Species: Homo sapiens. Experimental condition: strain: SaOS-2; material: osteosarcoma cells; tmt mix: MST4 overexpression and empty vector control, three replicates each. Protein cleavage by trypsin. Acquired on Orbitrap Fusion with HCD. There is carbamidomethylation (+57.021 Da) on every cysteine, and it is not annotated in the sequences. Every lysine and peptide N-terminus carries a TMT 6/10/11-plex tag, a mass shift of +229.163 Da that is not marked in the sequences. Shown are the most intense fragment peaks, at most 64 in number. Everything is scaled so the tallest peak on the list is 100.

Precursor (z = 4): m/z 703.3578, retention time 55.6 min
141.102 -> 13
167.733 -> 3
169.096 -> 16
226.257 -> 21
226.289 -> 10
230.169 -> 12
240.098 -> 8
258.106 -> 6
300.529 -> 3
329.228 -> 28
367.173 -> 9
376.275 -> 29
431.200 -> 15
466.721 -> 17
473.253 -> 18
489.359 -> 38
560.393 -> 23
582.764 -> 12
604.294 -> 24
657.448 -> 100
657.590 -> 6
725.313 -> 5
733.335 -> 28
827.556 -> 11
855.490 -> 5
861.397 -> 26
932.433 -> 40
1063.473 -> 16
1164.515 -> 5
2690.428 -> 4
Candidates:
1. QDMEQAMTSSEMANSLGLPALK, probability 99%
Monoisotopic mass: 2809.4066 Da | Mass error: -1.6 ppm | Share of listed intensity explained: 80% | Backbone bonds with an ion: 12 of 21 | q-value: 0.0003 | Protein's organism: Homo sapiens | Order taken from the database: Q1-D2, S9-L16, G17-L18
Fragment assignments: [(376.275, "y(1)"), (489.359, "y(2)"), (560.393, "y(3)"), (657.448, "y(4)"), (329.228, "y(4)++"), (827.556, "y(6)"), (473.253, "b(2)"), (604.294, "b(3)"), (733.335, "b(4)"), (861.397, "b(5)"), (932.433, "b(6)"), (1063.473, "b(7)"), (1164.515, "b(8)"), (141.102, "internal PA-CO"), (169.096, "internal PA"), (240.098, "internal EQ-H2O"), (258.106, "internal EQ"), (230.169, "intact tag")]